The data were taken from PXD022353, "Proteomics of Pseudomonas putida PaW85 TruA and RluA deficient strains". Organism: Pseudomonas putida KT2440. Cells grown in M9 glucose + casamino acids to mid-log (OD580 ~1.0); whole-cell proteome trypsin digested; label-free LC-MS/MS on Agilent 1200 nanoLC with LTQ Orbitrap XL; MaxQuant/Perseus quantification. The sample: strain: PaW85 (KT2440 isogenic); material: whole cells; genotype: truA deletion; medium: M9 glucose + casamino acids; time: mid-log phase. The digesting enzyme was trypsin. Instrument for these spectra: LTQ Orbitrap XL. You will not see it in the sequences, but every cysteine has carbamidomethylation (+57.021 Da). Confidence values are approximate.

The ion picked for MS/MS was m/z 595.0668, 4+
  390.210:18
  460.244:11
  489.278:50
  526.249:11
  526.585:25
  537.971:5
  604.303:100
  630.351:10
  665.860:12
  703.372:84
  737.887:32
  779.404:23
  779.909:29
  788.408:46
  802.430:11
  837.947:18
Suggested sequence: STGAYKLTLRPGNDTVVDVQSR (probable, 90%)
Modifications: none
Molecular formula: C101H169N31O35
Calculated mass: 2376.2397 Da
Matched intensity: 83%
Bond coverage: 6 of 21
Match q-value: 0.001
From protein: Glucans biosynthesis protein G (opgG, Q88D03)
Location: 209-230
Stretches of unproven order: S1-D14, Q20-R22
Fragment ions: 390.210 is y3; 489.278 is y4; 604.303 is y5; 703.372 is y6; 737.887 is b14^2; 779.404 is b15-18^2; 779.909 is b15-18^2+i; 788.408 is b15^2; 837.947 is b16^2